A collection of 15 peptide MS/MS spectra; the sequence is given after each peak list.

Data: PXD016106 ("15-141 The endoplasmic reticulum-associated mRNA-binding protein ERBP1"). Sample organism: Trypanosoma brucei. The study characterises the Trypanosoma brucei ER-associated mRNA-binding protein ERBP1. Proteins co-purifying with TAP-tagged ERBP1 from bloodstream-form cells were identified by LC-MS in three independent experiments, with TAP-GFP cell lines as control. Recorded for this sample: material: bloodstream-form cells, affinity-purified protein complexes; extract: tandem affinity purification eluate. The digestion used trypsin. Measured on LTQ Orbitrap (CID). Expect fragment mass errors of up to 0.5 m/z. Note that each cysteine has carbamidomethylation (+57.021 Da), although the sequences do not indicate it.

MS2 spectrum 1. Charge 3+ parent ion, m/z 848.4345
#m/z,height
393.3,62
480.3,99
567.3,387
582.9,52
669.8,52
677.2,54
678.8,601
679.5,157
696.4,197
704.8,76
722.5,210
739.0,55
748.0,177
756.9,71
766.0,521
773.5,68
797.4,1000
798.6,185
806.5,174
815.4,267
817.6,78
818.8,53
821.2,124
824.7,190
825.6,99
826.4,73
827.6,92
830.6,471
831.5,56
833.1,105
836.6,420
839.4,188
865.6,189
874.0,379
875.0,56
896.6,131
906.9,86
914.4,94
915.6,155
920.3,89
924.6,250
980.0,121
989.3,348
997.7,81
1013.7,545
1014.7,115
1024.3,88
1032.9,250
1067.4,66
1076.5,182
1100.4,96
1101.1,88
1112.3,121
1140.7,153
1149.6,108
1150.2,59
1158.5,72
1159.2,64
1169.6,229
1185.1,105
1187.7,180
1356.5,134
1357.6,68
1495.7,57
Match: NILLHLPLVSSPM[+15.9949]DTVTESSM[+15.9949]AR
Estimated probability: 0.99
Peak labels:
y3: 393.3
y4: 480.3
y5: 567.3
y12-H2O++: 669.8
y12++: 678.8
y6: 696.4
y13++: 722.5
y14-H2O++: 756.9
y14++: 766.0
y7: 797.4
y7 isotope: 798.6
y15-H2O++: 806.5
y15++ or b15-H2O++: 815.4
b15++: 824.7
b16++: 874.0
b8-H2O: 896.6
b17-H2O++: 915.6
y17++: 920.3
b17++: 924.6
b18-H2O++: 980.0
b18++: 989.3
b9: 1013.7
b9 isotope: 1014.7
b19++: 1032.9
b20++: 1076.5
b21-H2O++: 1140.7
b21++ or y21-H2O++: 1149.6
y21++: 1158.5
b22++: 1185.1
b11: 1187.7
y12: 1356.5
y12 isotope: 1357.6

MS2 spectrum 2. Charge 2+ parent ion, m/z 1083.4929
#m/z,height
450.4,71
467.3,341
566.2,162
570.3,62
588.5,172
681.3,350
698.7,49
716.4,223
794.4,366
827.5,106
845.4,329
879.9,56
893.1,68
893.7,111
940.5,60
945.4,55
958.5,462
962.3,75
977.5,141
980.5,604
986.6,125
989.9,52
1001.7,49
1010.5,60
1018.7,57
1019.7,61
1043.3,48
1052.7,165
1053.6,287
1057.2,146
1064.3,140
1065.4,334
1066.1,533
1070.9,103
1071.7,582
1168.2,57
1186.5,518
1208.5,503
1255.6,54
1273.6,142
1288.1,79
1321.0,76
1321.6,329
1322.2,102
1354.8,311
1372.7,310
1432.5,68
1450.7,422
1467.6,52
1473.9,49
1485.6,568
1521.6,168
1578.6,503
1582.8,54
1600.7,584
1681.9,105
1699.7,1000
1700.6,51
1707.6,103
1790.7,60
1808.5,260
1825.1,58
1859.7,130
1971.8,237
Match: GHYTEGAELIDSVLDVCCK
Estimated probability: 0.99
Peak labels:
y3: 467.3
y4: 566.2
b5-H2O: 570.3
y5: 681.3
b7: 716.4
y6: 794.4
b8-H2O: 827.5
b8: 845.4
b9-H2O: 940.5
b9: 958.5
y17-H2O++: 977.5
y8: 980.5
y17++: 986.6
b18++: 1010.5
b10-H2O: 1053.6
b10: 1071.7
b11: 1186.5
y10: 1208.5
b12-H2O: 1255.6
b12: 1273.6
y11: 1321.6
b13: 1372.7
y12-H2O: 1432.5
y12: 1450.7
b14-H2O: 1467.6
b14: 1485.6
y13: 1521.6
y14: 1578.6
b15-H2O: 1582.8
b15: 1600.7
b16-H2O: 1681.9
b16: 1699.7
b16 isotope: 1700.6
y15: 1707.6
y16-H2O: 1790.7
y16: 1808.5
b17: 1859.7
y17: 1971.8

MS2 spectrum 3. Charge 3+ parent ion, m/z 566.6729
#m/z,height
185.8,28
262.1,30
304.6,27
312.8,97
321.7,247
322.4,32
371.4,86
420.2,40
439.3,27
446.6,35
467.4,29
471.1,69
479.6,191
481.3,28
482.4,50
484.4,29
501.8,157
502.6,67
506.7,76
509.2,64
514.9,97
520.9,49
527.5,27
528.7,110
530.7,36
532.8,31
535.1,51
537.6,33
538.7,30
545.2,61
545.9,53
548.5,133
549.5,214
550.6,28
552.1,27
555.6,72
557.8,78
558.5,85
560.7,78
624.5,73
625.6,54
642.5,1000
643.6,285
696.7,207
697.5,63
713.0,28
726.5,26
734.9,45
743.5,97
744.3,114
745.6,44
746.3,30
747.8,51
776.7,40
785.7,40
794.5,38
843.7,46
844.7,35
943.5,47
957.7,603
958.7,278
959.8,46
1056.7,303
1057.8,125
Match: VLIRVDFNVPVKNGK
Estimated probability: 0.99
Peak labels:
y6++: 321.7
y7++: 371.4
b8++: 479.6
b4: 482.4
y9++: 501.8
y5-H2O: 527.5
b9++: 528.7
y6-H2O: 624.5
y6: 642.5
y6 isotope: 643.6
b6: 696.7
b6 isotope: 697.5
y13++: 743.5
b14++: 776.7
b7: 843.7
b8: 957.7
b8 isotope: 958.7
b9: 1056.7
b9 isotope: 1057.8

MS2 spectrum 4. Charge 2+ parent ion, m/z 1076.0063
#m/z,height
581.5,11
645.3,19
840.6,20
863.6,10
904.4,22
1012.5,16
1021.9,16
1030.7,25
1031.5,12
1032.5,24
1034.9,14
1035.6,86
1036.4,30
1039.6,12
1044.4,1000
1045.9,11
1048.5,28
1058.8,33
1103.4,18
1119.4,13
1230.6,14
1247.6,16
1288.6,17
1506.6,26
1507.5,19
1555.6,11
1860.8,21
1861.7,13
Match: M[+15.9949]REIVCVQAGQCGNQIGSK
Estimated probability: 0.90
Peak labels:
b5: 645.3
b7: 904.4
b8: 1032.5
y10: 1048.5
b11: 1288.6
y14: 1506.6
y14 isotope: 1507.5
b16: 1860.8
b16 isotope: 1861.7

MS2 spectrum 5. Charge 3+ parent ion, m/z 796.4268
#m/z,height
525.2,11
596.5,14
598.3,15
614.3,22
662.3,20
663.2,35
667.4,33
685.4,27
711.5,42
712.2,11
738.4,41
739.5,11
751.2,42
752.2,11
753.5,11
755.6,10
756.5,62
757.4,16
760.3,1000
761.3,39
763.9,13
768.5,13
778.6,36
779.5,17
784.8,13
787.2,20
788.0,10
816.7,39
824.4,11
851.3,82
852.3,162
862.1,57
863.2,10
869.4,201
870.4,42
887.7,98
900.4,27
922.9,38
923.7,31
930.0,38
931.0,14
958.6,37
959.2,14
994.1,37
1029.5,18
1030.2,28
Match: SGGGAAAAAAALPPPPPISEEKDKGK
Estimated probability: 0.90
Peak labels:
b9: 614.3
b10-H2O: 667.4
b10: 685.4
y13++: 711.5
b11-H2O: 738.4
b11-H2O isotope: 739.5
b11: 756.5
b11 isotope: 757.4
y14++: 760.3
y15++: 816.7
b12-H2O: 851.3
y16++: 852.3
b12: 869.4
b12 isotope: 870.4
y17++: 887.7
y18++: 922.9
y19++: 958.6
y20++: 994.1

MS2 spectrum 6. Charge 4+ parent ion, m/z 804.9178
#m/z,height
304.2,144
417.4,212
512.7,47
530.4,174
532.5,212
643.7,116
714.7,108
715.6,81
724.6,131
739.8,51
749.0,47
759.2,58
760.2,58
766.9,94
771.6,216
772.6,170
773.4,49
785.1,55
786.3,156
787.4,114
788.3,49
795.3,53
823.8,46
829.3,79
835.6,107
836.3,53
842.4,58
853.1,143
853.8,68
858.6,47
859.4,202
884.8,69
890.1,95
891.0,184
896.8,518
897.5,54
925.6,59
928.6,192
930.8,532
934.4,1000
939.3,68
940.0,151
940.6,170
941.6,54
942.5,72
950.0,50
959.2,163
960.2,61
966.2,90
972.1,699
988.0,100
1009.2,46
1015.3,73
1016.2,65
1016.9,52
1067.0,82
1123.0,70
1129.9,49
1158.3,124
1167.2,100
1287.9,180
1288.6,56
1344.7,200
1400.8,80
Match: LADNCTGLQGFLVYHAVGGGTGSGLGALLLER
Estimated probability: 0.90
Peak labels:
y2: 304.2
y3: 417.4
y4: 530.4
y6: 714.7
y7: 771.6
b17++: 930.8
b18++: 959.2
y23++: 1123.0
b24-H2O++: 1158.3
b24++: 1167.2
b27++: 1287.9
b29++: 1400.8

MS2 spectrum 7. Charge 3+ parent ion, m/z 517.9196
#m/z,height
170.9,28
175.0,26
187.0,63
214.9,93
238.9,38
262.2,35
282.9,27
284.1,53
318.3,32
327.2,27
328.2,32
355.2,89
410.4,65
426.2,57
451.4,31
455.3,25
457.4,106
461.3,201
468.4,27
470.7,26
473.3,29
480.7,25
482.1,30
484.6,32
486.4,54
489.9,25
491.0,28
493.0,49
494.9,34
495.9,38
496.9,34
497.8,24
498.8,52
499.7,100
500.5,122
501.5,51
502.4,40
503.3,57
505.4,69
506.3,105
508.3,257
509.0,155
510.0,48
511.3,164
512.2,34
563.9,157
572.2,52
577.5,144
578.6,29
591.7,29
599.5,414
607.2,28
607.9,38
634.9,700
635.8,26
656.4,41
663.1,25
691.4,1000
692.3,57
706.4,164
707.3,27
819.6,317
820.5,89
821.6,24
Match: GLLAADESTGSCSKR
Estimated probability: 0.90
Peak labels:
y1: 175.0
b3: 284.1
b4: 355.2
b5: 426.2
y13+++: 461.3
y9++: 506.3
y10++: 563.9
y11++: 599.5
y12++: 634.9
y13++: 691.4

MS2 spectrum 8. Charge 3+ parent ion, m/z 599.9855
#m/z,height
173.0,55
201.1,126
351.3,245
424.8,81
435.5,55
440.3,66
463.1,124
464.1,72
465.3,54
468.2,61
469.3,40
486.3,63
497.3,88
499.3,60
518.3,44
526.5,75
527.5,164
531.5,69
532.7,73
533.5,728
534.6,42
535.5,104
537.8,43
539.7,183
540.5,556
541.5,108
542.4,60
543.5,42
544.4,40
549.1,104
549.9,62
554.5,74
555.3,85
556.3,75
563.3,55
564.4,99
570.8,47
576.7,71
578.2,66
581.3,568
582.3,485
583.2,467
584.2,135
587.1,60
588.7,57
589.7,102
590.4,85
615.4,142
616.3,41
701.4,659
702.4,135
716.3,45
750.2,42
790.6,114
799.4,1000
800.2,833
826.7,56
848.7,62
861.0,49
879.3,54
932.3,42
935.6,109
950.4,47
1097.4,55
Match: TVPLGFTFSFPVEQTK
Estimated probability: 0.90
Peak labels:
b2: 201.1
y6++: 351.3
y7++: 424.8
b10-H2O++: 540.5
b10++: 549.1
b6: 615.4
b6 isotope: 616.3
y6: 701.4
y6 isotope: 702.4
y14-H2O++: 790.6
y14++: 799.4
b15++: 826.7
y7: 848.7
y8: 935.6
b9: 950.4

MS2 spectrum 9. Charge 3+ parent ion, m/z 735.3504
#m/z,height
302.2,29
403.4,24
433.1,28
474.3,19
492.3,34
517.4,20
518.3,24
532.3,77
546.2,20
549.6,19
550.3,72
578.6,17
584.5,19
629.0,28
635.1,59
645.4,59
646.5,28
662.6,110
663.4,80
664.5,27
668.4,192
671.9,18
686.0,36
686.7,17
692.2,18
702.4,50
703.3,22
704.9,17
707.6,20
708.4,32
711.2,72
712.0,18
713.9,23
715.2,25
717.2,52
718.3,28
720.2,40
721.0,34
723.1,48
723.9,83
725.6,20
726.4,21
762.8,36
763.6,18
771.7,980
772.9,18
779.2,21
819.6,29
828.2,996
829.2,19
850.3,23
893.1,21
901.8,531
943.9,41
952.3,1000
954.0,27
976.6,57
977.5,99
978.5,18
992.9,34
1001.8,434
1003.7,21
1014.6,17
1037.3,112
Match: MAVTFIGNNTCIQEM[+15.9949]FRR
Estimated probability: 0.99
Peak labels:
b3: 302.2
b4: 403.4
b5-H2O: 532.3
b5: 550.3
b6-H2O: 645.4
b6-H2O isotope: 646.5
y16+++: 668.4
b7-H2O: 702.4
b7-H2O isotope: 703.3
y12++: 771.7
y13++: 828.2
y14++: 901.8
y15++: 952.3
y7-H2O: 977.5
y7-H2O isotope: 978.5
y16++: 1001.8
y17++: 1037.3

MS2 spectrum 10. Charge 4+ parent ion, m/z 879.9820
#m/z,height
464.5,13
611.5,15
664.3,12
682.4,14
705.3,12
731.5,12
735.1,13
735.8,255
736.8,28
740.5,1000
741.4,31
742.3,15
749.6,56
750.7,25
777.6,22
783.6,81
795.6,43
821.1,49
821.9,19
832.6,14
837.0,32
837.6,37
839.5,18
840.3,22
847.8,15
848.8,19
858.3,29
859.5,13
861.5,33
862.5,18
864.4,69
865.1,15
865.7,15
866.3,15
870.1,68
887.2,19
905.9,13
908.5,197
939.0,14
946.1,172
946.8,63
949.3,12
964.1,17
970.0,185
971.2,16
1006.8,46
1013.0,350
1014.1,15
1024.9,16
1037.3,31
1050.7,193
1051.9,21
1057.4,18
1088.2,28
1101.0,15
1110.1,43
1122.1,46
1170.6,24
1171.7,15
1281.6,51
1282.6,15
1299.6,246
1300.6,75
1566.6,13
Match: GPTLLEALDM[+15.9949]LEPPVRPSDKPLRLPLQDVYK
Estimated probability: 0.98
Peak labels:
y12++: 735.8
y19+++: 740.5
y20+++: 783.6
b8: 795.6
y21+++: 821.1
y22+++: 870.1
y23+++: 908.5
y24+++: 946.1
y25+++: 970.0
y17++: 1013.0
y27+++: 1050.7
y28+++: 1088.2
y19++: 1110.1
b11: 1170.6
b11 isotope: 1171.7
b12-H2O: 1281.6
b12-H2O isotope: 1282.6
b12: 1299.6
b12 isotope: 1300.6

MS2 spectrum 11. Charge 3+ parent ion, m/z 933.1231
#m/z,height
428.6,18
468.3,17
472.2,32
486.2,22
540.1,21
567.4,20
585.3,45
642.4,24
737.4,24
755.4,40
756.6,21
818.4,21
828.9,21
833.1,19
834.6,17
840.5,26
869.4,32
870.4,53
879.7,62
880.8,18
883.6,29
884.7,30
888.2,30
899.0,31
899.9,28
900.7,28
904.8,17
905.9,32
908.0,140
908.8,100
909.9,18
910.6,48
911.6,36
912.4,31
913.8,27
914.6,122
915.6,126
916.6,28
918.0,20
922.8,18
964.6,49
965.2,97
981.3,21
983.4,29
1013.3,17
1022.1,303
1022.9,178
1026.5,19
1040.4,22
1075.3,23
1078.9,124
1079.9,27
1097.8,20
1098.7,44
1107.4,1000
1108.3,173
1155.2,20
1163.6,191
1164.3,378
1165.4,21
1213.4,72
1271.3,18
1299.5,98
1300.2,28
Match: VTGDVIGIDLGTTYSCVAVM[+15.9949]EGDRPR
Estimated probability: 0.90
Peak labels:
b5: 472.2
b6: 585.3
b7: 642.4
b8-H2O: 737.4
b8: 755.4
b8 isotope: 756.6
y14++: 828.9
b9: 870.4
y16++: 908.0
y17++: 964.6
b10: 983.4
y18++: 1022.1
b11: 1040.4
y19++: 1078.9
y20++: 1107.4
y21++: 1163.6
y22++: 1213.4
y24++: 1299.5

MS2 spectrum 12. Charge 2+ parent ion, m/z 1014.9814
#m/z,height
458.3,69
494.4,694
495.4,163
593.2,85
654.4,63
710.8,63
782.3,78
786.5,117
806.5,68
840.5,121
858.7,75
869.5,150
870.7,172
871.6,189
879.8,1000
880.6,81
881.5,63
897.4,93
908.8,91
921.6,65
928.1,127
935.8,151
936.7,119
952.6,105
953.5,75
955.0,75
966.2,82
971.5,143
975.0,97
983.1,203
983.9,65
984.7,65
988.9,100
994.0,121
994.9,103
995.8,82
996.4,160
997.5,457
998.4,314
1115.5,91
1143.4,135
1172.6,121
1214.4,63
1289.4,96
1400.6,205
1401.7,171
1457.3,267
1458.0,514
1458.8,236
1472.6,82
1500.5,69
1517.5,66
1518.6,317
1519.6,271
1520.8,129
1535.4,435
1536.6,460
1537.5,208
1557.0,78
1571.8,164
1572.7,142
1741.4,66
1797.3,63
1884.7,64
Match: SAIWNGPMGVFEM[+15.9949]VPYSK
Estimated probability: 0.99
Peak labels:
b4: 458.3
y4: 494.4
y4 isotope: 495.4
y5: 593.2
y14++: 786.5
b8-NH3: 840.5
y7: 869.5
y15++: 879.8
b9-NH3: 897.4
y17++: 971.5
b10-NH3: 996.4
y9: 1115.5
y10: 1172.6
b12: 1289.4
y12: 1400.6
y12 isotope: 1401.7
y13: 1458.0
b14-H2O: 1517.5
y14: 1571.8
y14 isotope: 1572.7

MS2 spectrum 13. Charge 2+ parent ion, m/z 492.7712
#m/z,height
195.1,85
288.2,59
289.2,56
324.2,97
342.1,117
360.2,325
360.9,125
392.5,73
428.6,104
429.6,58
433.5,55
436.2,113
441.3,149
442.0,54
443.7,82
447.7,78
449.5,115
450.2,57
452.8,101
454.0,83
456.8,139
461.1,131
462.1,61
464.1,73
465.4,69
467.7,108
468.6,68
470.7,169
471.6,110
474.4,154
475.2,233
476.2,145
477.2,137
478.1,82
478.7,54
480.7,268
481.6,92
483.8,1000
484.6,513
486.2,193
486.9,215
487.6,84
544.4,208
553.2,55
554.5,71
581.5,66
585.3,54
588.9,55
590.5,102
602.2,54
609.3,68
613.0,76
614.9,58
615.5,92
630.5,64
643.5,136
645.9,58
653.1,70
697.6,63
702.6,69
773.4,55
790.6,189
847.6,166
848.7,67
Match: HGFVGVVNR
Estimated probability: 0.99
Peak labels:
b2: 195.1
b3-H2O: 324.2
b3: 342.1
b4: 441.3
prec-H2O++: 483.8
y4: 487.6
y5: 544.4
y6: 643.5
y7: 790.6
y8: 847.6
y8 isotope: 848.7

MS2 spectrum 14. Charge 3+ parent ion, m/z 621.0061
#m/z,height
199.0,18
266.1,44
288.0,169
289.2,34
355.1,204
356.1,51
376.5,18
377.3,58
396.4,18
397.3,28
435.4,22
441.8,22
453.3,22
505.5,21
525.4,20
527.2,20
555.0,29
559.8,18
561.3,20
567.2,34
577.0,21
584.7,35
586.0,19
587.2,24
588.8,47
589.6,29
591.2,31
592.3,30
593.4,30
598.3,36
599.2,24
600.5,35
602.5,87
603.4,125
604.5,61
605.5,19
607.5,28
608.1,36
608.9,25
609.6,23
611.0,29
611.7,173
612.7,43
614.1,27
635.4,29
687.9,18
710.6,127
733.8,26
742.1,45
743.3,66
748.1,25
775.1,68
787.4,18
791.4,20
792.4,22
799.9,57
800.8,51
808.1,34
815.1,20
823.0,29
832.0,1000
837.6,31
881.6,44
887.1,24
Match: VVNEPTAAALAYGLDKTK
Estimated probability: 0.90
Peak labels:
y12-H2O++: 602.5
y12++: 611.7
y14++: 710.6
y16++: 832.0
y17++: 881.6

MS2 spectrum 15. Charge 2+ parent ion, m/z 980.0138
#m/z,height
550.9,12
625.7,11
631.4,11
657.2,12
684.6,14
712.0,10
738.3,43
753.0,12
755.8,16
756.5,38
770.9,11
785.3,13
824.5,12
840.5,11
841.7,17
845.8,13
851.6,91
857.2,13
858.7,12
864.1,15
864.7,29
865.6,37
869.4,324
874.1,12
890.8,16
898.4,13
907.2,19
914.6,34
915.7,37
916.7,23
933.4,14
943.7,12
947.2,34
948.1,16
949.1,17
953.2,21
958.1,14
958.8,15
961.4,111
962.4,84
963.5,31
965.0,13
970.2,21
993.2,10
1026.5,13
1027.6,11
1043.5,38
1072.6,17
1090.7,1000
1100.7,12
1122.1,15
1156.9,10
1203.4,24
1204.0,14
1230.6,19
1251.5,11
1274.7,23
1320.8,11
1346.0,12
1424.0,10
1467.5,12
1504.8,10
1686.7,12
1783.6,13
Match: SGGGAAAAAAALPPPPPISEEK
Estimated probability: 0.90
Peak labels:
b11-H2O: 738.3
b11: 756.5
b12: 869.4
y10: 1090.7
y12: 1274.7